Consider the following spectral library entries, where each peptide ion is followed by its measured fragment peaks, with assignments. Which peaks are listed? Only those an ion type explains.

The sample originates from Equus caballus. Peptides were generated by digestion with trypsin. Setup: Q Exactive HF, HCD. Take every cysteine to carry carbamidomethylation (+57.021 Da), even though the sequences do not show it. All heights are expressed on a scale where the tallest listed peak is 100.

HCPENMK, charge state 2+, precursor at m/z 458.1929
(110.071 100.0) "imm H";(298.097 71.7) "b2";(618.291 59.2) "y5"
(778.322 28.8) "y6";(129.102 28.4) "y1-H2O";(147.113 24.9) "y1"
(638.233 22.5) "b5";(104.053 20.1) "imm M";(341.146 18.2) "int(PEN)"
(130.086 16.9) "y1-NH3";(392.197 13.6) "y3";(270.101 12.4) "a2"
(524.190 10.4) "b4";(278.152 9.5) "y2";(761.297 9.2) "y6-NH3"
(472.188 6.7) "int(PENM)";(501.176 6.5) "int(CPEN)";(769.277 6.0) "b6"
(387.135 5.1) "int(CPE)";(521.237 4.7) "y4";(760.314 4.7) "y6-H2O"
(375.171 4.4) "y3-NH3"
Posterior probability: 99%